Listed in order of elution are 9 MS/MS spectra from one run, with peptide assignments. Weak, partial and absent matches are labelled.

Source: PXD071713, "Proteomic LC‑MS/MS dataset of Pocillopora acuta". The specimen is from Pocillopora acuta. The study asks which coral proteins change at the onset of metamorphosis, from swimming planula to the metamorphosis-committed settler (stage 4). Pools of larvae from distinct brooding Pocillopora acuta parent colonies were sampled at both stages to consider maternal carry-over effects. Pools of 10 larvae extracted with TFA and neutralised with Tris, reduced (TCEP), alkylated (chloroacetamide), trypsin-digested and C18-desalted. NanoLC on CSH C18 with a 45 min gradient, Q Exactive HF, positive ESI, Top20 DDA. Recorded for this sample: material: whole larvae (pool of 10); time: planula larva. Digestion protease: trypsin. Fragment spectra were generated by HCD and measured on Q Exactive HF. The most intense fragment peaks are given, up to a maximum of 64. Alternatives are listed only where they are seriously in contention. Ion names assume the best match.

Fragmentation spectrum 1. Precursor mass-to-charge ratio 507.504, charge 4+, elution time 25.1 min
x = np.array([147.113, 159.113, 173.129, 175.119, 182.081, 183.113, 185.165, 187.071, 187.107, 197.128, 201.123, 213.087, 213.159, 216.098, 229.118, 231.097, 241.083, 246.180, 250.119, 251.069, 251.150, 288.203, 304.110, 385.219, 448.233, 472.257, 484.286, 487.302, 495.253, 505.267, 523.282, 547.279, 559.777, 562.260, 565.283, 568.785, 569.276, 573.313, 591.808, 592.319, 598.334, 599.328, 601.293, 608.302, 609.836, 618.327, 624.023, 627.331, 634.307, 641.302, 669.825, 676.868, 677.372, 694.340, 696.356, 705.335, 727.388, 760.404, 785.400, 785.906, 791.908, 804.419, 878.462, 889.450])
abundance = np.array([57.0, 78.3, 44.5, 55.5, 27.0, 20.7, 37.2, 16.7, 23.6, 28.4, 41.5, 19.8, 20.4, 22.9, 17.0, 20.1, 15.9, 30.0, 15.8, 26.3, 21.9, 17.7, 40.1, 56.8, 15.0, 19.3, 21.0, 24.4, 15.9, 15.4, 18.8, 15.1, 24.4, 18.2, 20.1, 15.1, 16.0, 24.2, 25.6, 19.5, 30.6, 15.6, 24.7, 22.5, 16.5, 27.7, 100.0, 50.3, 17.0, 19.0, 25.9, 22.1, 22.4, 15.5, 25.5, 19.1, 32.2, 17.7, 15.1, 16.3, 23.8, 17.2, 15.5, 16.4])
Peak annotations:
ion	m/z
y1 +R	175.119
y7	878.462
y9++ +EE	568.785
y10++ +V	618.327
b5	562.260
y6-NH3	804.419
y8-H2O++	495.253
y9-H2O++	559.777
Possible identities:
  KGTM(+15.99)QETVEEGEEFLKR | 40%

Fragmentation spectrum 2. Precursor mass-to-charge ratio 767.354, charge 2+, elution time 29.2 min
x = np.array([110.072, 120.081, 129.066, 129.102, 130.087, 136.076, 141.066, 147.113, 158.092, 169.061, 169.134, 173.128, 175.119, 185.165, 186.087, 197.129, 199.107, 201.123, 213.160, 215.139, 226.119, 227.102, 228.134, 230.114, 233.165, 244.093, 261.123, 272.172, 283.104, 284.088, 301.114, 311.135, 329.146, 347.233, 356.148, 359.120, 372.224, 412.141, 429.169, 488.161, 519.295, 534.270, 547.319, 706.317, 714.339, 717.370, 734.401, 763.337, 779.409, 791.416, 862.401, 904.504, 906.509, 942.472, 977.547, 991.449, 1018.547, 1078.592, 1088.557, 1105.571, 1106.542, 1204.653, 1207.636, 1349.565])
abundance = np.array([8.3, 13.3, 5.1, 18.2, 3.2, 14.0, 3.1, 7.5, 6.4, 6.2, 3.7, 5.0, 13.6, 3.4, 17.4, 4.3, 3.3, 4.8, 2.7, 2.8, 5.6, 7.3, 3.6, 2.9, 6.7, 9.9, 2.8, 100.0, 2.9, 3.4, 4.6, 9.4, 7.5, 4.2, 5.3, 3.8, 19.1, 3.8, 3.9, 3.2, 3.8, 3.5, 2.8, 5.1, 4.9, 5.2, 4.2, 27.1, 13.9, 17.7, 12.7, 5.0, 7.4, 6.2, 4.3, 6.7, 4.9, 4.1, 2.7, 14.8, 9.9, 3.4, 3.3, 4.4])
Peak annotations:
ion	m/z
y1 +K	147.113
y3 +PQ	372.224
y4 +F	519.295
y6 +PY	779.409
y7 +Y	942.472
b2 +NA	186.087
b4 +NE	429.169
y1-H2O	129.102
y1-NH3	130.087
b2-NH3	169.061
b3-NH3	283.104
a2	158.092
F immonium	120.081
Y immonium	136.076
Possible identities:
  NANEYYPYFPQK | 99%
Cleavages seen: 7 of 11
Probable second peptide in the scan: VPEETAGGFNAITVK, charge 2, m/z 766.90; its peaks: b2 197.129, y9 906.509, y10 977.547, y11 1078.592, y12 1207.636

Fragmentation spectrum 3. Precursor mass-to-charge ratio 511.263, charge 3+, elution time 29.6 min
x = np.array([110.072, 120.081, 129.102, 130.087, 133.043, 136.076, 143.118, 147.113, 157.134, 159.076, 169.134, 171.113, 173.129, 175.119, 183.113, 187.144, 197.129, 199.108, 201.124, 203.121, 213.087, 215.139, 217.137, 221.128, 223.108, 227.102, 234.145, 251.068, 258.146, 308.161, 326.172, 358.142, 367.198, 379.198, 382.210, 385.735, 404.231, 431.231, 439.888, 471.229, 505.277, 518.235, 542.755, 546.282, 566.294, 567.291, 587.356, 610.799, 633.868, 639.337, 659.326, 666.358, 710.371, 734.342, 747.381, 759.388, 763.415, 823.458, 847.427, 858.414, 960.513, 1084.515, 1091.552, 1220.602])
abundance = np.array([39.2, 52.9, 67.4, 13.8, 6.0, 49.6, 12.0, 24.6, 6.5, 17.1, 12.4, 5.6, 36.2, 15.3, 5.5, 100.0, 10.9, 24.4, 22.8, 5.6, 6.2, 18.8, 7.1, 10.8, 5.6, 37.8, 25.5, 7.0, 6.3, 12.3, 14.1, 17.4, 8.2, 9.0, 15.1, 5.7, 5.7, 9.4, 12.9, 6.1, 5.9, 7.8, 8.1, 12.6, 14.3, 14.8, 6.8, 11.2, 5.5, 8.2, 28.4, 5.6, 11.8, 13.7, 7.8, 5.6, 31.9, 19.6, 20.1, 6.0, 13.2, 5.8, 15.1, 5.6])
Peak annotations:
ion	m/z
y1 +K	147.113
y2 +S	234.145
y4 +RD	505.277
y6 +ND	734.342
y7 +L	847.427
y8 +L	960.513
y9 +M	1091.552
y9++	546.282
y10 +E	1220.602
y10++	610.799
y11++ +P	659.326
y11+++	439.888
b2 +TL	215.139
y1-H2O	129.102
y1-NH3	130.087
b2-H2O	197.129
a2	187.144
internal PEM	358.142
internal LPEM	471.229
Possible identities:
  TLPEMLLNDRDSK | 99%
Cleavages seen: 9 of 12

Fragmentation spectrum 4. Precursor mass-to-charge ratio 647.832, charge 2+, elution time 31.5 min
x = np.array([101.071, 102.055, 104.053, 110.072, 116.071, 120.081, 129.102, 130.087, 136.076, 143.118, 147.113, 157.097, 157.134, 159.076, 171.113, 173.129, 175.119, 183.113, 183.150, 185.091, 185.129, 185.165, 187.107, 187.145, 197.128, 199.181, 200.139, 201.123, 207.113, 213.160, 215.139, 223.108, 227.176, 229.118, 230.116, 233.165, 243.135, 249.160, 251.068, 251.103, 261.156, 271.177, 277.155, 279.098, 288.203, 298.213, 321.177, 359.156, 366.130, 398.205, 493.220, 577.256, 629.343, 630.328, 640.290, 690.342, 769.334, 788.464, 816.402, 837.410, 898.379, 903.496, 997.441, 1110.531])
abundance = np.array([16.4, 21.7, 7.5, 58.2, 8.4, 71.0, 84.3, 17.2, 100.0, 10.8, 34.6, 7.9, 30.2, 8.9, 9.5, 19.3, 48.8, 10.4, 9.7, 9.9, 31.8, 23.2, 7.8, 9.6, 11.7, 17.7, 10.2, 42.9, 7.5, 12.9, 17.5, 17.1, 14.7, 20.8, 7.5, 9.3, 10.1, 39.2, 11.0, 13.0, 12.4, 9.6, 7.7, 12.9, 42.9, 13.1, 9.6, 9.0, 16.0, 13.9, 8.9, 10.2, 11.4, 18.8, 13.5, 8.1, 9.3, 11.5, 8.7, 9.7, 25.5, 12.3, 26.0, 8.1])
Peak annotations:
ion	m/z
y1 +K	147.113
y3 +SS	321.177
y5 +GD	493.220
y6 +F	640.290
y7 +E	769.334
y8 +E	898.379
y9 +V	997.441
y10 +I	1110.531
b2 +AL	185.129
b3 +I	298.213
y1-H2O	129.102
y1-NH3	130.087
a2	157.134
E immonium	102.055
F immonium	120.081
Possible identities:
  ALIVEEFGDSSK | 99%
Cleavages seen: 8 of 11

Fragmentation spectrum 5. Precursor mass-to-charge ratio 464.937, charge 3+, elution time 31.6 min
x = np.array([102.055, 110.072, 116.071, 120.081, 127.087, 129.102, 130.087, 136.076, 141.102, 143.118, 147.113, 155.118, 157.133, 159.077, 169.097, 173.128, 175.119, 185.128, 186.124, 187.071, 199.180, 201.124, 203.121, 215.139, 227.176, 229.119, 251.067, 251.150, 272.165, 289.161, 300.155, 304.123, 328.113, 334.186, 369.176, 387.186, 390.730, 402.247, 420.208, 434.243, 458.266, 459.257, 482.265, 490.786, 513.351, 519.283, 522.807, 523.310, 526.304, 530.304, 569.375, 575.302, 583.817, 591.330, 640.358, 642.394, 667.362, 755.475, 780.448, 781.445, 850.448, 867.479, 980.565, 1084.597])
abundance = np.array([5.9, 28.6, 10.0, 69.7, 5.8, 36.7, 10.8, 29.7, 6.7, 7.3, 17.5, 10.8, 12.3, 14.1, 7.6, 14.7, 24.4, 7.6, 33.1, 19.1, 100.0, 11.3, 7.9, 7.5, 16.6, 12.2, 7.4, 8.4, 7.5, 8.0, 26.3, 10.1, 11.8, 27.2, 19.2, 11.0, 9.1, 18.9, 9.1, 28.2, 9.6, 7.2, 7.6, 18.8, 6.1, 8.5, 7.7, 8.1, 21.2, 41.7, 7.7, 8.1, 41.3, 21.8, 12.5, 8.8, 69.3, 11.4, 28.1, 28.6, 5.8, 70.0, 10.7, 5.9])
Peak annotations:
ion	m/z
y1 +R	175.119
y2 +N	289.161
y3 +L	402.247
y4 +Q	530.304
y5 +H	667.362
y5++	334.186
y6 +L	780.448
y6++	390.730
y7 +S	867.479
y7++	434.243
y8 +L	980.565
y8++	490.786
y9++ +A	526.304
y10++ +D	583.817
y11++ +L	640.358
b2 +LL	227.176
y7-NH3	850.448
y10-NH3++	575.302
a2	199.180
p-NH3+++	459.257
internal AL-CO	157.133
internal DA-CO	159.077
internal LS-CO	173.128
internal AL	185.128
internal DA	187.071
internal LS	201.124
internal LD	229.119
internal LH	251.150
internal LDA	300.155
internal DALS	387.186
H immonium	110.072
Possible identities:
  LLDALSLHQLNR | 99%
Cleavages seen: 11 of 11

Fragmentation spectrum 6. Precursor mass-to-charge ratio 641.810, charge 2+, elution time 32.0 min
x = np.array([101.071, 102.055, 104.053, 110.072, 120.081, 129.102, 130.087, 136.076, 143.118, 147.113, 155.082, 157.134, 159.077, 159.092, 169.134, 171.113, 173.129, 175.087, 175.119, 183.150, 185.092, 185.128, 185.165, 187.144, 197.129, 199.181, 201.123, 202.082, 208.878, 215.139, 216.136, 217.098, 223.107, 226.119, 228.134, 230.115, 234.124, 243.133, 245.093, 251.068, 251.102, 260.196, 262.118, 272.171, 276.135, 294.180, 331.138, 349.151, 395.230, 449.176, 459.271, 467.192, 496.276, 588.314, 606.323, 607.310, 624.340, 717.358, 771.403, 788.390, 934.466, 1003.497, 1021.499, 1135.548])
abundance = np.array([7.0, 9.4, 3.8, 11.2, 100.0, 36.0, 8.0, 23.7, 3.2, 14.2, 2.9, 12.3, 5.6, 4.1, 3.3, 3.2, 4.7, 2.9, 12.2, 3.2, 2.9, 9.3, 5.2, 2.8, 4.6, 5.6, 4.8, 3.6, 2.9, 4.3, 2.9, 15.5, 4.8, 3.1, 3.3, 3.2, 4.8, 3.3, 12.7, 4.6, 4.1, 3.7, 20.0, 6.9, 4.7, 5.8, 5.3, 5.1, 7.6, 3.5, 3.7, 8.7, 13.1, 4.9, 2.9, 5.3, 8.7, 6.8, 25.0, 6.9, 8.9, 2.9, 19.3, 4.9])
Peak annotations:
ion	m/z
y1 +K	147.113
y2 +F	294.180
y3 +T	395.230
y4 +T	496.276
y5 +Q	624.340
y6 +F	771.403
y7 +Y	934.466
y8 +S	1021.499
y9 +N	1135.548
b2 +FN	262.118
b3 +S	349.151
y1-H2O	129.102
y1-NH3	130.087
y5-H2O	606.323
y5-NH3	607.310
y8-H2O	1003.497
b2-NH3	245.093
b3-H2O	331.138
a2	234.124
internal NS	202.082
internal SY-CO	223.107
internal QT	230.115
internal SY	251.102
internal FQ	276.135
Q immonium	101.071
F immonium	120.081
Y immonium	136.076
Possible identities:
  FNSYFQTTFK | 99%
Cleavages seen: 9 of 9

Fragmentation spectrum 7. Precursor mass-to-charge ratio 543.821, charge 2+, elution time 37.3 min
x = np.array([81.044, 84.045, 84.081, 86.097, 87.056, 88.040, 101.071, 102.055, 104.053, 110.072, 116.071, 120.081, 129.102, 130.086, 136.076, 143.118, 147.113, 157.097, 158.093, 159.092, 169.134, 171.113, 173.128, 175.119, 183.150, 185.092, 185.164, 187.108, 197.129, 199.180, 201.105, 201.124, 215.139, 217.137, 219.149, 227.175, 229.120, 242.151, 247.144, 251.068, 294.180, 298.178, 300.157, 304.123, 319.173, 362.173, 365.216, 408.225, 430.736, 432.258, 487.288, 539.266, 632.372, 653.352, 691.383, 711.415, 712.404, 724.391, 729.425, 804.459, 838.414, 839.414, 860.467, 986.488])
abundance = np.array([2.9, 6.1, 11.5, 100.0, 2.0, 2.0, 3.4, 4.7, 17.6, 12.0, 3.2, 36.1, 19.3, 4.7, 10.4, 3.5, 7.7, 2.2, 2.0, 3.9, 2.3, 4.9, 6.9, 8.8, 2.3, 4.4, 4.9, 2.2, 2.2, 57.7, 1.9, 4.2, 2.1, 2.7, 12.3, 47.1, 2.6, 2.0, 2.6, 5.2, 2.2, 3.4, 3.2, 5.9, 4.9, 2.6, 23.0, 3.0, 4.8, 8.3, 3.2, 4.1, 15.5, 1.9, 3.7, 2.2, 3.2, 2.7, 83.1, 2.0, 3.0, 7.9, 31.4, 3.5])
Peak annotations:
ion	m/z
y1 +R	175.119
y3 +SG	319.173
y4 +I	432.258
y6 +SL	632.372
y7 +P	729.425
y7++	365.216
y8 +M	860.467
y8++	430.736
b2 +LI	227.175
y1-NH3	158.093
y7-H2O	711.415
y7-NH3	712.404
a2	199.180
internal PS-CO	157.097
internal SL-CO	173.128
internal PS	185.092
internal SL	201.124
internal PSL	298.178
L/I immonium	86.097
M immonium	104.053
Possible identities:
  LIMPSLISGR | 99%
Cleavages seen: 6 of 9
Probable second peptide in the scan: VFDAIMNFK, charge 2, m/z 542.78; its peaks: y1 147.113, b2 247.144, y2 294.180, b3 362.173, y3 408.225, y4 539.266, y7 838.414

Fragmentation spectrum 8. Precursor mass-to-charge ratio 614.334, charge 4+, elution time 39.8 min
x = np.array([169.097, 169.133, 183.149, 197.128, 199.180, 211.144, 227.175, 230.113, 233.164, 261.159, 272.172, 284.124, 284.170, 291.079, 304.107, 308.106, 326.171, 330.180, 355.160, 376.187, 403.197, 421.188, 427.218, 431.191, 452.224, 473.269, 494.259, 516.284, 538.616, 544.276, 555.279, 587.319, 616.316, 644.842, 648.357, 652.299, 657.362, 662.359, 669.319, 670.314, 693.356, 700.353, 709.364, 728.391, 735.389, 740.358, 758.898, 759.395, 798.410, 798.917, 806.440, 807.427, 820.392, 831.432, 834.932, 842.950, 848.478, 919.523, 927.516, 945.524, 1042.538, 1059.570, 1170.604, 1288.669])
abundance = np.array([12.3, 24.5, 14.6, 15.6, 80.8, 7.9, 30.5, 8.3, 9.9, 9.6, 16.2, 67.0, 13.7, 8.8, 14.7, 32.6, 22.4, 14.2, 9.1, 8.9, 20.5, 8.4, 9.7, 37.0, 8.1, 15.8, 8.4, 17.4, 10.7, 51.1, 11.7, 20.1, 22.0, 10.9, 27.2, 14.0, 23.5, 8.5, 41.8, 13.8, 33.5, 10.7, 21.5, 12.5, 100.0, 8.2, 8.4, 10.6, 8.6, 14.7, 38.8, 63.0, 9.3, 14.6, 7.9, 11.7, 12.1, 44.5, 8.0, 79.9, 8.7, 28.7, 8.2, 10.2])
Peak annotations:
ion	m/z
y2 +HK	284.170
y6	648.357
y7 +S	735.389
y8 +I	848.478
y9 +P	945.524
y9++	473.269
y10 +N	1059.570
y12 +TQ	1288.669
y12++	644.842
y13++ +E	709.364
y14++ +V	758.898
y15++ +P	807.427
y15+++	538.616
y16++ +A	842.950
b2 +II	227.175
b6	657.362
y9-H2O	927.516
y10-NH3	1042.538
y11-NH3	1170.604
y13-H2O++	700.353
y15-H2O++	798.410
y15-NH3++	798.917
a2	199.180
internal PA	169.097
internal PV-CO	169.133
internal IP-CO	183.149
internal PV	197.128
internal IP	211.144
internal TQ	230.113
internal FL-CO	233.164
internal FL	261.159
internal PAD	284.124
internal PVE	326.171
internal DFL	376.187
internal PVET	427.218
internal PADF	431.191
internal PADFL	544.276
internal PVETQ	555.279
internal PVETQN	669.319
y14++ isotope	759.395
Possible identities:
  IIPADFLAPVETQNPISGGLHHK | 99%
Cleavages seen: 13 of 22

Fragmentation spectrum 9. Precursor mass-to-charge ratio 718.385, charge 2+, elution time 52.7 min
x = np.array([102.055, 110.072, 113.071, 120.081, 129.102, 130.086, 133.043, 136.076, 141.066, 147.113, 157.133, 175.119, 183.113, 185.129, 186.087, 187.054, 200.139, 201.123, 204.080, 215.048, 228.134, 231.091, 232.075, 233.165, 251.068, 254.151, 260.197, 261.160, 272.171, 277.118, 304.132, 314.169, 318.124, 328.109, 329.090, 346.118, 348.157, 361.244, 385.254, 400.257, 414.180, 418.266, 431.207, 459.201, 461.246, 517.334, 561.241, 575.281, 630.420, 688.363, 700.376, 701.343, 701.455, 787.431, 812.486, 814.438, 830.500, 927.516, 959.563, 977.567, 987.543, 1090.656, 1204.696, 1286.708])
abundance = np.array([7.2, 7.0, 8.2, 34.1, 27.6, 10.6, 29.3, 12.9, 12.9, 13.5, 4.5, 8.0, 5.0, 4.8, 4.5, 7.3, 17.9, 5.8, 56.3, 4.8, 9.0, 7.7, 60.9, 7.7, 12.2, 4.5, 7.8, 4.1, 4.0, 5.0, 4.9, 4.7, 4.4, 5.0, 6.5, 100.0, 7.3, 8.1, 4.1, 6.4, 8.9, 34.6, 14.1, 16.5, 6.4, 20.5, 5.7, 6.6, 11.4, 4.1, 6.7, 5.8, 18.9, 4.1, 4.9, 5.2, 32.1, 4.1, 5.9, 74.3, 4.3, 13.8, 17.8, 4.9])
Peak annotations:
ion	m/z
y1 +K	147.113
y2 +L	260.197
y3 +T	361.244
y4 +G	418.266
y5 +V	517.334
y6 +L	630.420
y7 +A	701.455
y8 +E	830.500
y9 +F	977.567
y10 +I	1090.656
y11 +N	1204.696
b2 +C(+57.02)A	232.075
b3 +N	346.118
b4 +I	459.201
y1-H2O	129.102
y1-NH3	130.086
y4-H2O	400.257
y8-H2O	812.486
y9-H2O	959.563
b3-H2O	328.109
b3-NH3	329.090
a1	133.043
a2	204.080
a3	318.124
a4	431.207
internal AL-CO	157.133
internal AL	185.129
internal AN	186.087
internal NI-CO	200.139
internal NI	228.134
internal IF-CO	233.165
internal IF	261.160
internal FE	277.118
internal EAL	314.169
internal FEA	348.157
E immonium	102.055
F immonium	120.081
Possible identities:
  C(+57.02)ANIFEALVGTLK | 99%
Cleavages seen: 11 of 12